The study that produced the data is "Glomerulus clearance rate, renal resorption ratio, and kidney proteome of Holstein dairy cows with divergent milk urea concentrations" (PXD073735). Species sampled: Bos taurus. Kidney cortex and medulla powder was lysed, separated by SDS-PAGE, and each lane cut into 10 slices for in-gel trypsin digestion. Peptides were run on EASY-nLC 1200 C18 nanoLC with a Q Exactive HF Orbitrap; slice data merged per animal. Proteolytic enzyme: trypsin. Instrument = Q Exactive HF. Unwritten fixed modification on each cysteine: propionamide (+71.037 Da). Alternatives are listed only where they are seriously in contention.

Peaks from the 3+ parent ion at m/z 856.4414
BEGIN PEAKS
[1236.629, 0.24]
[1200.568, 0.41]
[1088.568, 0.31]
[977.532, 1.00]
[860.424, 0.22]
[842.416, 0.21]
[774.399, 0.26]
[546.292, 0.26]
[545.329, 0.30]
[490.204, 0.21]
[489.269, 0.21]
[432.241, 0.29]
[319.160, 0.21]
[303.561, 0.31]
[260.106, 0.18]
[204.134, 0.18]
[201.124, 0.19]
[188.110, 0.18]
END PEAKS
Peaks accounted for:
y2 204.13
internal MQ 260.11
y3 319.16
y4 432.24
y9 2+ 489.27
b4-H2O 490.20
y5 545.33
internal PATYL 546.29
b8-H2O 842.42
b8 860.42
y9 977.53
y10-NH3 1088.57
y11 1236.63
Sequence: FSWSPVGVLMNIMQPATYLLN[+0.9840]GK
Assignment confidence: highly likely, 90%
Theoretical neutral mass: 2566.2964 Da | Precursor mass error: +2.3 ppm | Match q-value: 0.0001 | Taxon: Bos taurus